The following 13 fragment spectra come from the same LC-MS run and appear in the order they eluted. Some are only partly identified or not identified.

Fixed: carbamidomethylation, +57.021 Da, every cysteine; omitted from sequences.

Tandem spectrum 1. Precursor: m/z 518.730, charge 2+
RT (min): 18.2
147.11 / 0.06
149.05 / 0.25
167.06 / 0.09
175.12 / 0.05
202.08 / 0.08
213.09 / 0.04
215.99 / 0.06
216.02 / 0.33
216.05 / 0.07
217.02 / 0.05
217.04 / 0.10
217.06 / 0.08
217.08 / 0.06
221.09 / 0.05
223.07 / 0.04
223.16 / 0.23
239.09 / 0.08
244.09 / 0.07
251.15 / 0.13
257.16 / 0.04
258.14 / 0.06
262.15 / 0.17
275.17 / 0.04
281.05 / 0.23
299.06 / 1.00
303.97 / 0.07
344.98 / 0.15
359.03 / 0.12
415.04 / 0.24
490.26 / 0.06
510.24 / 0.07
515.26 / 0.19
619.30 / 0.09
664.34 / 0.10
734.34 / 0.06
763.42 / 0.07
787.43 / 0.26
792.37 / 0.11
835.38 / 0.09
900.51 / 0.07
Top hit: SNTDELDSR, high, 90%
Identified fragments: 262.15 [y2], 835.38 [y7], 202.08 [b2], 734.34 [y6], 490.26 [y4], 175.12 [y1]

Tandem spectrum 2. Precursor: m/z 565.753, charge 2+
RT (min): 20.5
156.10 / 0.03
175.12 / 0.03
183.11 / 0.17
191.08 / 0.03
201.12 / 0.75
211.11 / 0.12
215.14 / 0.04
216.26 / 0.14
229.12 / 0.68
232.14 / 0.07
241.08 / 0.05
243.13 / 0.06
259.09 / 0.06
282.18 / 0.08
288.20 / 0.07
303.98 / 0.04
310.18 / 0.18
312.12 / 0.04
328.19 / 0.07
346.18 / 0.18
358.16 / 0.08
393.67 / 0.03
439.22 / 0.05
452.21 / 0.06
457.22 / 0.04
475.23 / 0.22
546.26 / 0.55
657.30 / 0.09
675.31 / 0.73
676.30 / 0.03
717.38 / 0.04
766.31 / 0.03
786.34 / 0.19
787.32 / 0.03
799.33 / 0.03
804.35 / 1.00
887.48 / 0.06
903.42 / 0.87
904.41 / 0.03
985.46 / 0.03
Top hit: M[Oxidation]ALNM[Oxidation]NNYK, low, 55% / PEVEGEEEGR, very low, 5%
The evidence is split between these peptides.
Identified fragments (best match): 310.18 [y2], 191.08 [a2], 799.33 [y6]
Probably mixed in: EVVEEAENGR, 2+, precursor 566.27. Ions: 175.12 [y1], 229.12 [b2], 232.14 [y2], 328.19 [b3], 346.18 [y3], 475.23 [y4], 546.26 [y5], 675.31 [y6], 804.35 [y7], 903.42 [y8]

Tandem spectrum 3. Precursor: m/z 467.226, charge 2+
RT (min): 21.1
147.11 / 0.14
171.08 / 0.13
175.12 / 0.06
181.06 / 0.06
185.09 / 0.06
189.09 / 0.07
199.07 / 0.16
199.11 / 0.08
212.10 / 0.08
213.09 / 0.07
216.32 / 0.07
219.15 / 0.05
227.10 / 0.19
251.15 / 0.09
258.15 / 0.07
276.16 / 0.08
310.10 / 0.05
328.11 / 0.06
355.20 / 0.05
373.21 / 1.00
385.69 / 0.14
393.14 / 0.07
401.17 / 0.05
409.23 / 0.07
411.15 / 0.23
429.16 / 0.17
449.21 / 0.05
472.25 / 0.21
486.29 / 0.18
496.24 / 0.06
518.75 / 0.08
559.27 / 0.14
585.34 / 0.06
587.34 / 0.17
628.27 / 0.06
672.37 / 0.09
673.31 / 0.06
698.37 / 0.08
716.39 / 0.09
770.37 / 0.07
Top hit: M[Oxidation]NSLPAER, high, 90%
Identified fragments: 472.25 [y4], 672.37 [y6], 175.12 [y1], 585.34 [y5]

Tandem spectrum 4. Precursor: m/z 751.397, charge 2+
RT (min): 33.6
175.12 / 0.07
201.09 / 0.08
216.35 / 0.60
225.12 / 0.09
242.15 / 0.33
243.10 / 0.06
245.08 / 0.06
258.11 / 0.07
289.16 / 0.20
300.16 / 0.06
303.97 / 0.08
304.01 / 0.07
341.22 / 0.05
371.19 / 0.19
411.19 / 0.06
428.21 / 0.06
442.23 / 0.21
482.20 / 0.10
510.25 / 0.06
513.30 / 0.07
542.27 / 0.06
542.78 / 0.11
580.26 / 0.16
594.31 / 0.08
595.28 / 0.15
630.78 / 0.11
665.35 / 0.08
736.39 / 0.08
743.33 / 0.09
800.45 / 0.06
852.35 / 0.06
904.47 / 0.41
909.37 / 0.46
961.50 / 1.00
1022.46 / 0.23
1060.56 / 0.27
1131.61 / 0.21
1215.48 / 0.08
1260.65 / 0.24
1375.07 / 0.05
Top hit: LQEAVGPAAASTATSK, very high, 99%
Identified fragments: 961.50 [y11], 904.47 [y10], 242.15 [b2], 1060.56 [y12], 1260.65 [y14], 442.23 [b4], 1131.61 [y13], 371.19 [b3], 225.12 [b2-NH3], 201.09 [EA internal], 594.31 [y6], 665.35 [y7], 736.39 [y8], 258.11 [QE internal], 300.16 [EAV internal]

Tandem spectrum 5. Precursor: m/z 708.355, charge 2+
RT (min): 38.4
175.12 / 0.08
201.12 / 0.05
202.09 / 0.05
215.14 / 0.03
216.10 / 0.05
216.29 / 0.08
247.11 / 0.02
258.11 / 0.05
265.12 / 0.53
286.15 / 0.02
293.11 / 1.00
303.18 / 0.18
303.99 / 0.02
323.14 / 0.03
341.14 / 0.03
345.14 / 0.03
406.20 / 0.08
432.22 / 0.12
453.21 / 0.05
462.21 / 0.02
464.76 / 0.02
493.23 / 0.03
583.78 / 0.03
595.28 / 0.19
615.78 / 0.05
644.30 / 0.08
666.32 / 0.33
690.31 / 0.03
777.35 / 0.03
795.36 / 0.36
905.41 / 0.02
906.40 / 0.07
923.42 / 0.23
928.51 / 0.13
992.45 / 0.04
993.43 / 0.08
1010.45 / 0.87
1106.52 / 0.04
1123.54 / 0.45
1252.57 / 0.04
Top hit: ETQEPSDAIAQVK, low, 60%
Identified fragments: 928.51 [y9], 1252.57 [b12-NH3], 341.14 [b3-H2O], 464.76 [y9^2]
Probably mixed in: YEISQEAYEQR, 2+, precursor 708.33. Ions: 175.12 [y1], 293.11 [b2], 303.18 [y2], 406.20 [b3], 432.22 [y3], 493.23 [b4], 595.28 [y4], 666.32 [y5], 795.36 [y6], 923.42 [y7], 1010.45 [y8], 1123.54 [y9]

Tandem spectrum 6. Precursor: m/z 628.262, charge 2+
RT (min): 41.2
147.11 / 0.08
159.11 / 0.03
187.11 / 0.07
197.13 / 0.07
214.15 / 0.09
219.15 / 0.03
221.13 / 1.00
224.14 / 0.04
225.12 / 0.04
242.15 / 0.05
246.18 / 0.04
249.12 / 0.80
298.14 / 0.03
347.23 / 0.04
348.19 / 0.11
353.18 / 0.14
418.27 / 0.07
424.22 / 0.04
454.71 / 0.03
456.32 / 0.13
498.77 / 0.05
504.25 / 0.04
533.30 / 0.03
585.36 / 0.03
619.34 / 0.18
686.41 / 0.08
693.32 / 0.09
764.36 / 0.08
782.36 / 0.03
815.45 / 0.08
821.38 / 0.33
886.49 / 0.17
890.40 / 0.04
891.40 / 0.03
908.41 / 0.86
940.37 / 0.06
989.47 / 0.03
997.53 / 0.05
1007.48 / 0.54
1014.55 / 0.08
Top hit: DSLSEDEWM[Oxidation]K, low, 60%
Identified fragments: 147.11 [y1], 940.37 [y7], 298.14 [b3-H2O]
Probably mixed in: TFVSGACDASIK, 2+, precursor 628.30. Ions: 249.12 [b2], 347.23 [y3], 348.19 [b3], 418.27 [y4], 693.32 [y6], 764.36 [y7], 821.38 [y8], 908.41 [y9], 1007.48 [y10]

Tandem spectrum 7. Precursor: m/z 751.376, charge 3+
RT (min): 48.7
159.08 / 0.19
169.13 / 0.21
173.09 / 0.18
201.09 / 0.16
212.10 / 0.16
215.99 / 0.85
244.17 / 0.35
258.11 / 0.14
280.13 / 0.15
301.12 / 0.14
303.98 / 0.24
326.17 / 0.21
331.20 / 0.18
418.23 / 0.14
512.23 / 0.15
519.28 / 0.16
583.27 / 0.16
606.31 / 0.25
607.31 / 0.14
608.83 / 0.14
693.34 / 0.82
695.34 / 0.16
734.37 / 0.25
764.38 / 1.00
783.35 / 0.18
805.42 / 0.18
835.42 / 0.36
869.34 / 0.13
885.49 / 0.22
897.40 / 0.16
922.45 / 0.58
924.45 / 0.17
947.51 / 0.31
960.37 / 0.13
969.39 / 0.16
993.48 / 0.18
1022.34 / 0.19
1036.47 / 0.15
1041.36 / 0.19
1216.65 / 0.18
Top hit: GNELGGDPPAQPTAPSTTSEVVK, low, 60%
Identified fragments: 947.51 [y9], 1216.65 [y12], 805.42 [y16^2], 1036.47 [b11], 608.83 [y12^2], 301.12 [b3]

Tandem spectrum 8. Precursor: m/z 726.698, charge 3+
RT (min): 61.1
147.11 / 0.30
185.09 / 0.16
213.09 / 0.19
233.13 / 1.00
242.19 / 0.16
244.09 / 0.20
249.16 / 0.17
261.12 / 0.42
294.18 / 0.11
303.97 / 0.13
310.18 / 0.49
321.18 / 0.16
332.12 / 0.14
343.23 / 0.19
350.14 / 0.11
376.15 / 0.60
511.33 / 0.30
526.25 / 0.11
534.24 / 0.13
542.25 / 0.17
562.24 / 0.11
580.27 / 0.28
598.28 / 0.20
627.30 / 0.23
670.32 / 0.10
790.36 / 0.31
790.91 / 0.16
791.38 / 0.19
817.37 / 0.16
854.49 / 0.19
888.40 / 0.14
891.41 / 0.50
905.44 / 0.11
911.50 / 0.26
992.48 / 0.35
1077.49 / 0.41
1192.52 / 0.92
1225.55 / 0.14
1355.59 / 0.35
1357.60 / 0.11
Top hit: DQGPTVPETVDQGPM[Oxidation]VPAPVK, high, 90%
Identified fragments: 147.11 [y1], 511.33 [y5], 580.27 [b6-H2O], 911.50 [y9], 598.28 [b6], 244.09 [b2], 343.23 [y3], 854.49 [y8], 790.91 [y15^2]

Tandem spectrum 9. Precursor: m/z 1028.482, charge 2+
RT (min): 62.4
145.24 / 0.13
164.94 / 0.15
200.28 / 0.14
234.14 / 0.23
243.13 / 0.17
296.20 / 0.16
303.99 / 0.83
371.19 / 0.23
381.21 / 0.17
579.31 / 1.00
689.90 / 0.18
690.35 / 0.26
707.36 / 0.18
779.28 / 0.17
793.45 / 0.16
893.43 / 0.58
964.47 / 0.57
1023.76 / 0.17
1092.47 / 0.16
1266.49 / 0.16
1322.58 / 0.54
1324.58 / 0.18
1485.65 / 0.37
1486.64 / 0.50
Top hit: LSLEQYDNEAGEQPTFSK, high, 90%
Identified fragments: 579.31 [y5], 893.43 [y8], 964.47 [y9], 1322.58 [y12], 1485.65 [y13], 690.35 [y6-NH3], 234.14 [y2], 371.19 [LEQ internal], 707.36 [y6], 381.21 [y3], 243.13 [LE internal], 1092.47 [b9], 296.20 [b3-H2O]

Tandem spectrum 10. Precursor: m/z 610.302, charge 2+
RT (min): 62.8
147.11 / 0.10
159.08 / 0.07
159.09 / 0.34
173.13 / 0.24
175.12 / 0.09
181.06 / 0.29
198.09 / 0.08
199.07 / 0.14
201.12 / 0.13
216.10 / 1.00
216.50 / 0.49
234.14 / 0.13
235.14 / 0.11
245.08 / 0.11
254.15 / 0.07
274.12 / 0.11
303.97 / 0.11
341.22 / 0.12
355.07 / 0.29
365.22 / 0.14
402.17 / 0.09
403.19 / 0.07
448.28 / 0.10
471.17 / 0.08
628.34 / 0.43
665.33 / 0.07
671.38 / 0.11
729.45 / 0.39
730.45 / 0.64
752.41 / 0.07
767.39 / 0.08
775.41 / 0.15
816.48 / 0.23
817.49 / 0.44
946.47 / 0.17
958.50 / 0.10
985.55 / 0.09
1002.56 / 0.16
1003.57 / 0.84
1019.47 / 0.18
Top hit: SLDEFPEINR, high, 90%
Identified fragments: 628.34 [y5], 173.13 [a2], 1019.47 [y8], 775.41 [y6], 201.12 [b2], 175.12 [y1]
Probably mixed in: SQWSPALTISK, 2+, precursor 609.33. Ions: 147.11 [y1], 216.10 [b2], 234.14 [y2], 402.17 [b3], 729.45 [y7], 816.48 [y8], 1002.56 [y9]

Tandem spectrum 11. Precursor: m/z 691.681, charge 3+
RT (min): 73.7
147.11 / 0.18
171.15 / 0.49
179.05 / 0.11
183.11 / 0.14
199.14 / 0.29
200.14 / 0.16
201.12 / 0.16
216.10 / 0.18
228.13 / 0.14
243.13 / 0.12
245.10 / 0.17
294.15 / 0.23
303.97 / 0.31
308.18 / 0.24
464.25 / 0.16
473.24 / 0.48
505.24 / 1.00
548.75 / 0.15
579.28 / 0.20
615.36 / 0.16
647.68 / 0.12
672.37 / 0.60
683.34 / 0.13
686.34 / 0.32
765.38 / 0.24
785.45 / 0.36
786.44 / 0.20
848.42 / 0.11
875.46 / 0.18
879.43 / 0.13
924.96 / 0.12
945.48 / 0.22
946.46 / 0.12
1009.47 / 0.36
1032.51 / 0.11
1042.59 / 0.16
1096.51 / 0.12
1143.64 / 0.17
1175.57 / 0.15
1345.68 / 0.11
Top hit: VVSQYSSLLSPM[Oxidation]SVDAVM[Oxidation]K, high, 90%
Identified fragments: 505.24 [y9^2], 171.15 [a2], 473.24 [y9-CH4SO^2], 1009.47 [y9], 199.14 [b2], 765.38 [y7], 294.15 [y2], 945.48 [y9-CH4SO], 579.28 [y5], 147.11 [y1], 464.25 [y4], 548.75 [y10^2], 1096.51 [y10], 848.42 [y8-CH4SO]

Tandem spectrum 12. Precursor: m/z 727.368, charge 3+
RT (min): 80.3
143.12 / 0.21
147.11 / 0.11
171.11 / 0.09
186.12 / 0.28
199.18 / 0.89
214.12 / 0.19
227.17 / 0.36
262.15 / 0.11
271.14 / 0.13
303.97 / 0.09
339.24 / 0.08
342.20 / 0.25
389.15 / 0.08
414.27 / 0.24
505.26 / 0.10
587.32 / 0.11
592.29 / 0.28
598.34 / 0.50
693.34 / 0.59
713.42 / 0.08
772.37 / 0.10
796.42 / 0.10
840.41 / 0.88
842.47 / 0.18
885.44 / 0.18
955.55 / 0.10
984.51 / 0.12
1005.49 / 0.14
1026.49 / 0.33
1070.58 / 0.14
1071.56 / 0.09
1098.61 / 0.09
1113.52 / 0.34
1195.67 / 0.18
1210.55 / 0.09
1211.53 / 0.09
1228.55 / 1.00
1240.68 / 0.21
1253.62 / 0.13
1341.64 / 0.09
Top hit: AVDSSEPLKPYQDFIIDSR, low, 60%
Identified fragments: 143.12 [a2], 1005.49 [y17^2], 1253.62 [y10], 262.15 [y2], 796.42 [y13^2], 171.11 [b2]
Probably mixed in: NVGLDIEAEVPAVK, 2+, precursor 727.40. Ions: 147.11 [y1], 214.12 [b2], 271.14 [b3], 414.27 [y4], 713.42 [y7], 842.47 [y8], 955.55 [y9], 1070.58 [y10], 1240.68 [y12]

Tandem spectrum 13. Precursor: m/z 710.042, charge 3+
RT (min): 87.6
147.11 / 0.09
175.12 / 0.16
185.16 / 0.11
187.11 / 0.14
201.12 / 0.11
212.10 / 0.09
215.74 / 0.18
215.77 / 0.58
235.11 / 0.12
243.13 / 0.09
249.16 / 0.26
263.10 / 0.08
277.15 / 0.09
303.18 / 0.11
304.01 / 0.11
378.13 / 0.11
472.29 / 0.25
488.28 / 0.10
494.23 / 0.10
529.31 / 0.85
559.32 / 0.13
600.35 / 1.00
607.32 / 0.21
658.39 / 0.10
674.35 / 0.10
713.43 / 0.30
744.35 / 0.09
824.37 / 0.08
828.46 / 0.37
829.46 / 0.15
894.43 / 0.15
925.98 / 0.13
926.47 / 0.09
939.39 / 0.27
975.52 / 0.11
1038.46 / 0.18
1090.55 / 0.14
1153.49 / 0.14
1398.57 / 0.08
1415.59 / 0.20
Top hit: SVIELDSPTVTAEQVAAIER, high, 90%
Identified fragments: 175.12 [y1], 187.11 [b2], 559.32 [y5], 488.28 [y4], 658.39 [y6]
Probably mixed in: EHINLGCDVDFDIAGPSIR, 3+, precursor 710.01. Ions: 472.29 [y4], 494.23 [b4], 529.31 [y5], 600.35 [y6], 607.32 [b5], 713.43 [y7], 824.37 [b7], 939.39 [b8], 1090.55 [y10], 1153.49 [b10], 1415.59 [b12]

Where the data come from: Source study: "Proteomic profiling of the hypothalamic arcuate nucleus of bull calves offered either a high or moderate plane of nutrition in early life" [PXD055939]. The sample was prepared from Bos taurus. Recorded for this sample: material: hypothalamic arcuate nucleus. Proteolytic enzyme: trypsin. Fragmentation: HCD; instrument: Q Exactive HF.